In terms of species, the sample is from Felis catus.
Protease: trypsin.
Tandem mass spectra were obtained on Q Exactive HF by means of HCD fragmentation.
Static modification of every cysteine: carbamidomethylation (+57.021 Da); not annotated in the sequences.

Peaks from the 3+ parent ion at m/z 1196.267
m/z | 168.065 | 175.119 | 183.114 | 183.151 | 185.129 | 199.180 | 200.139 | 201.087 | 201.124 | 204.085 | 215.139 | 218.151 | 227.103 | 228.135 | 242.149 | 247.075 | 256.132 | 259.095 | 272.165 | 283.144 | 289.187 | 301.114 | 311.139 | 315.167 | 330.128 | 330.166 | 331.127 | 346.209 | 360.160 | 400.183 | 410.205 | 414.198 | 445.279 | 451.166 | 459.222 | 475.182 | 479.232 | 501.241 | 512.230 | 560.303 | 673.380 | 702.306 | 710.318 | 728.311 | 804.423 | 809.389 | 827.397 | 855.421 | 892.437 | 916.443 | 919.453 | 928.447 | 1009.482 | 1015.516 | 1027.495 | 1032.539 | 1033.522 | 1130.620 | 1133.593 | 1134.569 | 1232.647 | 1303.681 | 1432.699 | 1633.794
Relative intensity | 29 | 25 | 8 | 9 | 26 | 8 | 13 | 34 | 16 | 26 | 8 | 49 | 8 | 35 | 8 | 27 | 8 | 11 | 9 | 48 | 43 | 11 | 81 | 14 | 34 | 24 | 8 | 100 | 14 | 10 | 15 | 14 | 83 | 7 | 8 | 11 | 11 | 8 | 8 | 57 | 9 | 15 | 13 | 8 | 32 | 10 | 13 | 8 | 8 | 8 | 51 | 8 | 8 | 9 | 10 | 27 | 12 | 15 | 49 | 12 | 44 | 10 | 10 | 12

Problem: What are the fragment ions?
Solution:
218.151	y2 +AK
289.187	y3 +A
346.209	y4 +G
445.279	y5 +V
560.303	y6 +D
673.380	y7 +L
804.423	y8 +M
919.453	y9 +D
1032.539	y10 +L
1133.593	y11 +T
1232.647	y12 +V
1303.681	y13 +A
311.139	b2 +YF
410.205	b3 +V
728.311	b7
827.397	b8 +V
928.447	b9 +T
1027.495	b10 +V
200.139	y2-H2O
201.124	y2-NH3
272.165	y3-NH3
1015.516	y10-NH3
479.232	b4-H2O
710.318	b7-H2O
809.389	b8-H2O
1009.482	b10-H2O
283.144	a2
185.129	int. LA
201.087	int. AE
215.139	int. TL
228.135	int. VQ
242.149	int. QL
247.075	int. DM
259.095	int. EE
301.114	int. NAD
315.167	int. TVN
330.128	int. AEE
330.166	int. TLD
360.160	int. LDM
400.183	int. VNAD
475.182	int. DMLD

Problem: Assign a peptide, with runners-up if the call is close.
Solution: YFVSSGSVTVNADSSVQLLAEEAVTLDMLDVGAAK (confidence 0.99)

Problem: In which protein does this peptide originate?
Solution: ATP synthase F(1) complex subunit delta, mitochondrial (ATP5F1D, A0ABI7ZYB1), residues 153 to 187.

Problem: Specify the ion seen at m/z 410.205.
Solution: The peak at m/z 410.205 comes from b3, that is, the first 3 residues (YFV), charge 1+.

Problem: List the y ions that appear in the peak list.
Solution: y2, y3, y4, y5, y6, y7, y8, y9, y10, y11, y12 and y13.